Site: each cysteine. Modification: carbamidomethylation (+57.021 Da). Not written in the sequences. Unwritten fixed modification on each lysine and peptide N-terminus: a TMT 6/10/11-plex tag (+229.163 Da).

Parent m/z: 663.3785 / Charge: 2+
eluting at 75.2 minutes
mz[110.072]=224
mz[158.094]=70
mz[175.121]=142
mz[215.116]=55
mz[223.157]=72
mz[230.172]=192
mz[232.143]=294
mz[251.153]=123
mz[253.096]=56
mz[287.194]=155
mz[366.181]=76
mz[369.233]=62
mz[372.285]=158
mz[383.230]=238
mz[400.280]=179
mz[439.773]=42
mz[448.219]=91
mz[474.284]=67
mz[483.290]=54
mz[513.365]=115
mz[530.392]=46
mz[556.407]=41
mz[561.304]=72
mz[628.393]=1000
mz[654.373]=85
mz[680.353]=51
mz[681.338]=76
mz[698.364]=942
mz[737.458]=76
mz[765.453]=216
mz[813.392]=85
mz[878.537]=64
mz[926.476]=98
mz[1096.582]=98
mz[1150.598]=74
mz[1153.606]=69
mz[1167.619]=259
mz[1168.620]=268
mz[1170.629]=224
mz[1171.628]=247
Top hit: GILDHLSEGR - 99%
Mods: only the fixed ones; Precursor error: +9.2 ppm; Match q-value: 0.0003; Taxon: Desulfitobacterium hafniense; Precursor neutral mass: 1324.742 Da; Residues the ladder does not order: none
Annotation:
- y1, 175.12
- y2, 232.14
- y4, 448.22
- y5, 561.30
- y6, 698.36
- y7, 813.39
- y8, 926.48
- b1, 287.19
- b2, 400.28
- b3, 513.37
- b4, 628.39
- b5, 765.45
- b5++, 383.23
- b6, 878.54
- b6++, 439.77
- b7++, 483.29
- y1-NH3, 158.09
- y2-NH3, 215.12
- y6-H2O, 680.35
- y6-NH3, 681.34
- b7-H2O++, 474.28
- a2, 372.29
- a5, 737.46
- precursor-H2O++, 654.37
- int HL-CO, 223.16
- int HL, 251.15
- int DH, 253.10
- int LDH, 366.18
- H immonium, 110.07
- tag ion, 230.17

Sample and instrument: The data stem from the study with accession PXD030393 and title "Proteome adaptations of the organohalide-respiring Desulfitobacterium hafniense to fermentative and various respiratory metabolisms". The biological material was derived from Desulfitobacterium hafniense DCB-2. The sample: strain: DCB-2; material: cells; extract: OFF-Gel peptide fraction; fraction: 05. Peptides were generated by digestion with trypsin. Instrument: Orbitrap Fusion Lumos, HCD.